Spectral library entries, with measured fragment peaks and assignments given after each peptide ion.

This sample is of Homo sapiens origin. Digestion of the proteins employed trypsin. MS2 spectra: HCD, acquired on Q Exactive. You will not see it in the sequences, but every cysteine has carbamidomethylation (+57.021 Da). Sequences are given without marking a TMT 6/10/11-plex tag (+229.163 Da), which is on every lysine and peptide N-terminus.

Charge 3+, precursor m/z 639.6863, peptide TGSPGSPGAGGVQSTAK
155.082	19	int(PG)
172.108	8	?
198.088	6	int(QS-H2O)
214.119	5	int(GGV)
216.098	6	int(QS)
224.103	4	int(GSP-H2O)
226.119	16	int(PGA)
228.134	5	int(VQ)
230.170	44	intact tag
242.113	6	int(GSP)
248.181	4	?
257.161	4	?
283.140	10	int(PGAG)
285.156	5	int(GVQ)
301.152	6	?
312.166	8	?
331.218	8	b1
340.162	15	int(PGAGG)
358.172	18	?
373.224	14	y5-H2O++
376.276	71	y1
384.216	10	?
388.240	9	b2
392.237	5	?
398.213	7	?
409.184	5	?
411.235	21	?
426.725	12	?
435.730	13	?
439.228	7	int(PGAGGV)
447.277	18	a3
447.313	74	y2
457.265	9	b3-H2O
475.272	68	b3
490.754	9	?
519.265	10	?
530.350	5	y3-H2O
548.361	49	y3
558.345	4	?
567.288	7	?
575.370	8	?
599.372	13	?
601.347	8	a5
605.304	5	?
608.367	11	?
617.381	5	y4-H2O
629.346	42	b5
635.393	87	y4
646.411	12	?
688.383	51	a6
698.367	43	b6-H2O
716.378	100	b6
745.442	12	y5-H2O
746.425	22	y5-NH3
763.451	48	y5
870.452	16	b8
913.495	11	a9
941.489	12	b9
976.565	8	y8
998.511	11	b10
1027.544	6	a11
1055.533	44	b11
1126.614	9	a12
1154.594	7	b12
Certainty: high